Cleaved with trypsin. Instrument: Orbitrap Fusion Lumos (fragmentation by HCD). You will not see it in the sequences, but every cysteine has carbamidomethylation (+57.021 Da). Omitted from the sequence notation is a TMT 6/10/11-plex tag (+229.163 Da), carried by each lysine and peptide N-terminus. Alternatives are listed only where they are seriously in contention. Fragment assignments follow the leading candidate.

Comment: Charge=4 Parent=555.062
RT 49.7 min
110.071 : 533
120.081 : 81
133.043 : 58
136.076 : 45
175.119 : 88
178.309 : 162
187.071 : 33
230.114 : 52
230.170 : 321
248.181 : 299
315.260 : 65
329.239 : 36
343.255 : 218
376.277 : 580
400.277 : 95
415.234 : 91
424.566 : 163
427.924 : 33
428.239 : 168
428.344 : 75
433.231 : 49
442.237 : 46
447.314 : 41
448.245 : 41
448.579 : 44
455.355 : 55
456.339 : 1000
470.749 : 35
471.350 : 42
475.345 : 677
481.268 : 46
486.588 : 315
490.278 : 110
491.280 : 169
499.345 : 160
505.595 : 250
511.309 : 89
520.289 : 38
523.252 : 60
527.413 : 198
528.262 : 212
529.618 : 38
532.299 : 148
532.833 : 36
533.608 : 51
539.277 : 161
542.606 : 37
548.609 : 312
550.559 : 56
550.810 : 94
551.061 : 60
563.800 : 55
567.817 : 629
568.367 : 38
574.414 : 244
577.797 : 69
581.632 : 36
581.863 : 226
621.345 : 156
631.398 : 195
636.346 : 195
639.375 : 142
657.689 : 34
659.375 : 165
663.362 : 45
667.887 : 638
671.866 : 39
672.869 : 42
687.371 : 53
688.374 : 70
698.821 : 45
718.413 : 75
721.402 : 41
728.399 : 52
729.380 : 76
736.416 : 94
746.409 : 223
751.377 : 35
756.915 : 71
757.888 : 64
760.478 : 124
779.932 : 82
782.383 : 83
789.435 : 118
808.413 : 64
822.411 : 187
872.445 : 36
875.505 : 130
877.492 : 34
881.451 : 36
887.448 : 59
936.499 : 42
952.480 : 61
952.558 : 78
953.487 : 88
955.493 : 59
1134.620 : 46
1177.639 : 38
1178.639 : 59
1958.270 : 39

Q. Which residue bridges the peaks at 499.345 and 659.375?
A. Gap 160.030: cysteine (C) with carbamidomethylation, residue mass 160.031.

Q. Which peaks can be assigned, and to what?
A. {"376.277": "y1", "447.314": "y2", "631.398": "y4", "581.863": "y8++", "639.375": "y9++", "667.887": "y10++", "736.416": "y11++", "491.280": "y11+++", "779.932": "y12++", "520.289": "y12+++", "343.255": "b1", "400.277": "b2", "499.345": "b3", "659.375": "b4", "746.409": "b5", "442.237": "b6++", "470.749": "b7++", "528.262": "b8++", "577.797": "b9++", "529.618": "b12+++", "728.399": "b5-H2O", "433.231": "b6-H2O++", "315.260": "a1", "471.350": "a3", "718.413": "a5", "550.559": "p-H2O++++", "550.810": "p-NH3++++", "110.071": "imm H", "133.043": "imm C(cam)", "136.076": "imm Y", "230.170": "cleaved tag", "551.061": "p-NH3++++ isotope"}

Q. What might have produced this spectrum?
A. LGVCSHGDVIYRPSAK - very high, 99%
Another precursor seems to contribute: VYEPAFR, 2+, precursor 555.81. Ions: y1 175.119, y4 490.278, b3 621.345, y6 782.383, b5 789.435, b6 936.499